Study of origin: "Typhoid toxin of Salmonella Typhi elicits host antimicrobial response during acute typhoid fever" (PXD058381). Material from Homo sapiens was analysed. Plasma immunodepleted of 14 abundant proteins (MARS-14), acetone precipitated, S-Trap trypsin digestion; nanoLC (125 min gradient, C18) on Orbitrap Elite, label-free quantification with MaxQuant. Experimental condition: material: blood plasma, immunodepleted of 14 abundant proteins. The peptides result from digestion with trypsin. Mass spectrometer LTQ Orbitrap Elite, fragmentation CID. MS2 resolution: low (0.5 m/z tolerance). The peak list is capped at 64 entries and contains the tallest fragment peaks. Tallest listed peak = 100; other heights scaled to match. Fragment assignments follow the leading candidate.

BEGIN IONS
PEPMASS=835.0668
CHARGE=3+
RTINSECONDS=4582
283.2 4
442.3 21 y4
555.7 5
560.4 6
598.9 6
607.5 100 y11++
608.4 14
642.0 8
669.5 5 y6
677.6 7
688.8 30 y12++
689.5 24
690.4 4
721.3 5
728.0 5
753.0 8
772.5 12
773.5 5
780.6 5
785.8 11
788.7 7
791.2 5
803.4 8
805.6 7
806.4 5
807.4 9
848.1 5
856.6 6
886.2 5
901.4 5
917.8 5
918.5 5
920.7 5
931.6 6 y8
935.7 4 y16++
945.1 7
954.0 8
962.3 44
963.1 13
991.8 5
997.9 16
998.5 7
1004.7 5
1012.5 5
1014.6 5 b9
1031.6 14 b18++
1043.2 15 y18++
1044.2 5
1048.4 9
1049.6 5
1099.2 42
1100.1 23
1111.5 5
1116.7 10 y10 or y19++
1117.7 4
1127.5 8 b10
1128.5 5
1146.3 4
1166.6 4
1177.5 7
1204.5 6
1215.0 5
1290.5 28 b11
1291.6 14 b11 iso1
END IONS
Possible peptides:
1. IASFSQNC[+47.9847]DIYPGKDFVQPPTK [less likely, 35%]
2. other [more likely than not, 65%]
Measured neutral mass: 2502.179 Da